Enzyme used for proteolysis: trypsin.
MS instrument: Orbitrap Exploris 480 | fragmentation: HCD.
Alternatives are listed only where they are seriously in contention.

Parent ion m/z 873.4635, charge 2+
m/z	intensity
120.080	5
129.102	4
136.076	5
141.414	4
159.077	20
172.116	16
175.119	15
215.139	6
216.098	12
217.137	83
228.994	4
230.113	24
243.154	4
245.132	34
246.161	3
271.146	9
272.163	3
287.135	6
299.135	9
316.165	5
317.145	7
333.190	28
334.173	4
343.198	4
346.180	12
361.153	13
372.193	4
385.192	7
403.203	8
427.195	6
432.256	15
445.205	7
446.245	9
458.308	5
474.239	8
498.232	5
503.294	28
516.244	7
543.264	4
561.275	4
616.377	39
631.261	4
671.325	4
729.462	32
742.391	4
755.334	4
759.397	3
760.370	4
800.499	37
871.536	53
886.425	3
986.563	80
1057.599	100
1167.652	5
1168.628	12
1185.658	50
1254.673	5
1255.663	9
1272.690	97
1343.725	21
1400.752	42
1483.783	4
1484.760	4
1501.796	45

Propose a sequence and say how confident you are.
MITGASQADAAILAVSAR [99%]

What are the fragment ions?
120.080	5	?
129.102	4	?
136.076	5	?
141.414	4	?
159.077	20	internal-TG
172.116	16	?
175.119	15	y1
215.139	6	internal-IT
216.098	12	internal-SQ
217.137	83	a2
228.994	4	?
230.113	24	internal-TGA
243.154	4	?
245.132	34	b2
246.161	3	?
271.146	9	?
272.163	3	?
287.135	6	internal-ASQ
299.135	9	?
316.165	5	y3-NH3
317.145	7	internal-TGAS
333.190	28	y3
334.173	4	?
343.198	4	internal-ITGA
346.180	12	b3
361.153	13	?
372.193	4	?
385.192	7	b4-H2O
403.203	8	b4
427.195	6	?
432.256	15	y4
445.205	7	?
446.245	9	a5
458.308	5	?
474.239	8	b5
498.232	5	?
503.294	28	y5
516.244	7	?
543.264	4	b6-H2O
561.275	4	b6
616.377	39	y6
631.261	4	?
671.325	4	b7-H2O
729.462	32	y7
742.391	4	y16-H2O^2
755.334	4	?
759.397	3	?
760.370	4	b8
800.499	37	y8
871.536	53	y9
886.425	3	?
986.563	80	y10
1057.599	100	y11
1167.652	5	y12-H2O
1168.628	12	y12-NH3
1185.658	50	y12
1254.673	5	y13-H2O
1255.663	9	y13-NH3
1272.690	97	y13
1343.725	21	y14
1400.752	42	y15
1483.783	4	y16-H2O
1484.760	4	y16-NH3
1501.796	45	y16

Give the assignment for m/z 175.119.
Peak at m/z 175.119, assigned y1: the last residue (R), charge 1+.

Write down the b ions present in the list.
b2, b3, b4, b5, b6 and b8.